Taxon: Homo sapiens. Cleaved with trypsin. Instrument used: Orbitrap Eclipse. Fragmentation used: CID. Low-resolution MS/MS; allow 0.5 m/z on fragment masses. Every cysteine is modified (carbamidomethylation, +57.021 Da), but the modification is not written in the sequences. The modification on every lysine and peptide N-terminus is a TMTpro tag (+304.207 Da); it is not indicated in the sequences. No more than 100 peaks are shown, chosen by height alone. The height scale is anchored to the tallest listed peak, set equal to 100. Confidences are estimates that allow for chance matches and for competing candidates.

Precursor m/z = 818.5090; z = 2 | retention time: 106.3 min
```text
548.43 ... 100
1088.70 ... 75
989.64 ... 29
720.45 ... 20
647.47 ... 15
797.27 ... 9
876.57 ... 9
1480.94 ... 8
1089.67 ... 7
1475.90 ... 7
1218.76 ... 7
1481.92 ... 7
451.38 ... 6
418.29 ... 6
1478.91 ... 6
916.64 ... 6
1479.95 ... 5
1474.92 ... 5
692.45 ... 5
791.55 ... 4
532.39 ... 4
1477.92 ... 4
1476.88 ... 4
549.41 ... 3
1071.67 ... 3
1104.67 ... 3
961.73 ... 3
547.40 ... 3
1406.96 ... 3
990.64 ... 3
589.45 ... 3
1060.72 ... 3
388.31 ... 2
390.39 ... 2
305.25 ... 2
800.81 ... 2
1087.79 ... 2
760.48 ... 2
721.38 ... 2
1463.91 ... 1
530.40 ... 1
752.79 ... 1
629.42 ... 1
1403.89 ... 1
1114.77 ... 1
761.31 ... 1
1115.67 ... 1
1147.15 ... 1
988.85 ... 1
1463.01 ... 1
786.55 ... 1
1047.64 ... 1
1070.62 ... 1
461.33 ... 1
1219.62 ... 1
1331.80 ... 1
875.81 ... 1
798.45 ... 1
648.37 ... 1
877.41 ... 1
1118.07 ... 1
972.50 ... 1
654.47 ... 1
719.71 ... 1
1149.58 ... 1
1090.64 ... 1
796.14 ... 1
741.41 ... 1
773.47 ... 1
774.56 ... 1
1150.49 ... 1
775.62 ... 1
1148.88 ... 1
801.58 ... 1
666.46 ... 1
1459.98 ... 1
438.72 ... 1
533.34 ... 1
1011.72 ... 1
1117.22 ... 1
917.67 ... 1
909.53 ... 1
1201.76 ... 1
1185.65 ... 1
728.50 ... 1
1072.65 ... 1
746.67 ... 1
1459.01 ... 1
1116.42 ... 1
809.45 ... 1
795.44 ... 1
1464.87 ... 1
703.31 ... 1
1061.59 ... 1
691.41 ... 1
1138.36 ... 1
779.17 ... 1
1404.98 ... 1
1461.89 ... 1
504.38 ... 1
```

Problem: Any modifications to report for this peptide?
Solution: No.

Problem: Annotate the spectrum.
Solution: 390.39 a1 | 418.29 b1 | 451.38 y1 | 532.39 b2 | 533.34 b2 13C | 548.43 y2 | 549.41 y2 13C | 589.45 b3 | 647.47 y3 | 648.37 y3 13C | 692.45 a4 | 720.45 b4 | 721.38 b4 13C | 791.55 a5 | 876.57 b6 | 877.41 b6 13C | 916.64 y6 | 917.67 y6 13C | 989.64 b7 | 990.64 b7 13C | 1060.72 a8 | 1071.67 b8-17 | 1072.65 b8-17 13C | 1088.70 b8 | 1089.67 b8 13C | 1104.67 y8 | 1218.76 y9 | 1219.62 y9 13C

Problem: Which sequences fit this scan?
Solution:
- INGMVGLVPK (very strong)

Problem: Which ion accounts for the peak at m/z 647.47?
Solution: m/z 647.47, ion y3, the last 3 residues (VPK), charge 1+.